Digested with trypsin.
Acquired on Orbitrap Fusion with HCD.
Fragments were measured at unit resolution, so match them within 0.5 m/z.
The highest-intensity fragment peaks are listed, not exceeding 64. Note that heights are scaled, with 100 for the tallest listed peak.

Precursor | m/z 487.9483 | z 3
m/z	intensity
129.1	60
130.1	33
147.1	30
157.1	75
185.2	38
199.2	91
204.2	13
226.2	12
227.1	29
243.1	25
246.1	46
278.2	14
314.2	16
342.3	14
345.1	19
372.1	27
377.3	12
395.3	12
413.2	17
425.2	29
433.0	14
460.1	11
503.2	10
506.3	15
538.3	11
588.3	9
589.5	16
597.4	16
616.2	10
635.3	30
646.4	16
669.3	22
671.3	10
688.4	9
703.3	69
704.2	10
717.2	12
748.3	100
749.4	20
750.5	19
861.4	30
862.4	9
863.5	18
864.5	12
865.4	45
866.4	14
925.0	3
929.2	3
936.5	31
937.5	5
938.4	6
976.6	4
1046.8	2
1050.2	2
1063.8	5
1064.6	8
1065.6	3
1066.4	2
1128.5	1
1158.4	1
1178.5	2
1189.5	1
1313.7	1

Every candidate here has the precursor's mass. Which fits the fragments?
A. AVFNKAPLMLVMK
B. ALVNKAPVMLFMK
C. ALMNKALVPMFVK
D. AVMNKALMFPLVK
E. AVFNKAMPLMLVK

Candidate B.

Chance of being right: 0.99
Assignments:
147.1  y1 +K
278.2  y2 +M
425.2  y3 +F
538.3  y4 +L
669.3  y5 +M
865.4  y7 +PV
936.5  y8 +A
1064.6  y9 +K
185.2  b2 +AL
597.4  b6
129.1  y1-H2O
157.1  a2
866.4  y7 13C
937.5  y8 13C
1065.6  y9 13C